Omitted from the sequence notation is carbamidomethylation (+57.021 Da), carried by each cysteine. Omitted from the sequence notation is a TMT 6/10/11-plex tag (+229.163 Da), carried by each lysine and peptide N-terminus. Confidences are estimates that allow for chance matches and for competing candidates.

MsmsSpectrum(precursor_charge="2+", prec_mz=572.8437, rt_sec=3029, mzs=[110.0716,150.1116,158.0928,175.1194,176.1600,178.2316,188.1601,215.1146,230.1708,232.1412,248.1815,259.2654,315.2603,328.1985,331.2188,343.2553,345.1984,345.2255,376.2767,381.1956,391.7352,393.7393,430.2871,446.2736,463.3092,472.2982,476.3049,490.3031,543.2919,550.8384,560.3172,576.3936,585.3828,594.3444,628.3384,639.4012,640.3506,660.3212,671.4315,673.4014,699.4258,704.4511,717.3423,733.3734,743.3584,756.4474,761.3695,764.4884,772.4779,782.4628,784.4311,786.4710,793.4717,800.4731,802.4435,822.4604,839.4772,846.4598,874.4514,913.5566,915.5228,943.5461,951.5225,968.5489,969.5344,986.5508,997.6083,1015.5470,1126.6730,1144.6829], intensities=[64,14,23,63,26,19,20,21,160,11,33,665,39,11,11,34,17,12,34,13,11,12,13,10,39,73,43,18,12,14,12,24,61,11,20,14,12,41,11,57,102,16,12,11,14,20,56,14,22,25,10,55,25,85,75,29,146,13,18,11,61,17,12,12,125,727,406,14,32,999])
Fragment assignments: 175.1194: y(1), 232.1412: y(2), 345.2255: y(3), 446.2736: y(4), 560.3172: y(5), 673.4014: y(6), 802.4435: y(7), 343.2553: b(1), 472.2982: b(2), 585.3828: b(3), 699.4258: b(4), 800.4731: b(5), 913.5566: b(6), 158.0928: y(1)-NH3, 215.1146: y(2)-NH3, 328.1985: y(3)-NH3, 543.2919: y(5)-NH3, 784.4311: y(7)-H2O, 782.4628: b(5)-H2O, 315.2603: a(1), 671.4315: a(4), 772.4779: a(5), 230.1708: tag ion
Top candidate: IELNTLGR (good, 90%)
Mods: only the fixed ones; Chemical formula: C47[13C]4H90N13[15N]O15; Theoretical neutral mass: 1143.6815 Da; Intensity explained: 19%; Backbone bonds with an ion: 7 of 7; From protein: Asparagine--tRNA ligase (asnS, P39772); Residues: 255-262; Neutral mass: 1143.673 Da; Residues whose order the peaks leave open: none

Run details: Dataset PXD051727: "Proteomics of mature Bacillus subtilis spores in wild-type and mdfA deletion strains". Sample species: Bacillus subtilis PY79. Sample conditions: strain: PY79; material: mature spores; extract: high pH reversed-phase peptide fraction; fraction: 4. Protein digestion was performed with trypsin. The instrument was Orbitrap Fusion.